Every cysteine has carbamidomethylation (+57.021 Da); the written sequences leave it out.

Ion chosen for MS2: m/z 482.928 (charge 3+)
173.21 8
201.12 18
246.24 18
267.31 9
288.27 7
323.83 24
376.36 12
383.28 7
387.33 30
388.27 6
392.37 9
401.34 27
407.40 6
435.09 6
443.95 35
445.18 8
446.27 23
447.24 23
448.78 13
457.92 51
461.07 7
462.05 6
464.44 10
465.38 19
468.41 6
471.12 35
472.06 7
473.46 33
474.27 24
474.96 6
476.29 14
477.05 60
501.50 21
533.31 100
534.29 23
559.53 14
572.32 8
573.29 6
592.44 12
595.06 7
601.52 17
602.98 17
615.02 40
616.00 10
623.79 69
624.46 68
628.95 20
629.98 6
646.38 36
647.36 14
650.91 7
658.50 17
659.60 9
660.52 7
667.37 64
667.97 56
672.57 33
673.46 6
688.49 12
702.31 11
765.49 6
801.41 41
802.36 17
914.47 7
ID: LSEDKEVLSAEVK - 0.99
PTMs: none | Chemical formula: C62H107N15O24 | Calculated mass: 1445.7613 Da | Share of listed intensity explained: 54% | Backbone bonds with an ion: 9 of 12 | Residues whose order the peaks leave open: D4-E6, A10-E11
Labelled peaks: 173.21 -> a2, 201.12 -> b2, 246.24 -> y2, 267.31 -> y5 2+, 323.83 -> y6 2+, 392.37 -> b7-H2O 2+, 401.34 -> b7 2+, 446.27 -> y4, 448.78 -> b8-H2O 2+, 457.92 -> b8 2+, 477.05 -> p-H2O 3+, 501.50 -> b9 2+, 533.31 -> y5, 534.29 -> y5 isotope, 559.53 -> y10 2+, 592.44 -> b11-H2O 2+, 601.52 -> b11 2+, 623.79 -> y11 2+, 646.38 -> y6, 647.36 -> y6 isotope, 650.91 -> b12 2+, 658.50 -> y12-H2O 2+, 667.37 -> y12 2+, 702.31 -> b6, 801.41 -> b7, 802.36 -> b7 isotope, 914.47 -> b8

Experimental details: Sample details: run type: standard; material: synthetic tryptic peptide pool. Setup: Orbitrap Fusion ETD, CID. Fragment tolerance: 0.5 m/z. Origin: chemical peptide synthesis.